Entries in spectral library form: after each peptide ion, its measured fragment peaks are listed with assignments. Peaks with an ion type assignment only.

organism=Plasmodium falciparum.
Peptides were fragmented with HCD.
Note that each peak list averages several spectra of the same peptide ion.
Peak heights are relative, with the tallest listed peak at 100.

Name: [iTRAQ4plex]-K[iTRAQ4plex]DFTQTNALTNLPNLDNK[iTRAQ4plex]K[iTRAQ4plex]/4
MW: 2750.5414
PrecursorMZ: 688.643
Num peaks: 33
216.098 16 internal TN
266.671 12 b2^2
291.215 7 y1
339.231 13 y3^2
381.723 10 b4-H2O^2
445.752 10 b5-H2O^2
454.758 21 b5^2
496.276 21 b6-H2O^2
505.281 10 b6^2
510.309 7 y6^2
532.333 13 b2
550.323 7 y7-NH3^2
553.299 23 b7-H2O^2
553.793 14 b7-NH3^2
558.834 100 y7^2
562.300 48 b7^2
588.816 9 b8-H2O^2
589.309 10 b8-NH3^2
597.822 75 b8^2
615.376 15 y8^2
654.365 7 b9^2
672.398 12 y9^2
677.455 16 y3
684.386 13 precursor-NH3^4
684.636 14 precursor-NH3^4 isotope
695.882 9 b10-H2O^2
722.921 27 y10^2
762.441 11 b4-H2O
779.464 13 y11^2
792.479 9 y4
814.982 8 y12^2
908.511 7 b5
1116.661 24 y7
How sure: 0.99

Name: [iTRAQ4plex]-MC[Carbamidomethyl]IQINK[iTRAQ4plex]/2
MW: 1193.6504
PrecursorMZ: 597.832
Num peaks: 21
145.108 53 tag ion
276.150 10 b1
291.215 76 y1
388.231 38 y2-NH3
405.258 100 y2
408.185 13 a2
436.181 29 b2
518.342 80 y3
521.268 21 a3
549.265 45 b3
588.823 13 precursor-H2O^2
589.320 53 precursor-NH3^2
628.389 17 y4-H2O
629.374 61 y4-NH3
646.401 66 y4
649.326 12 a4
677.323 71 b4
759.485 35 y5
790.407 20 b5
902.492 8 y6-NH3
919.515 44 y6
How sure: 0.99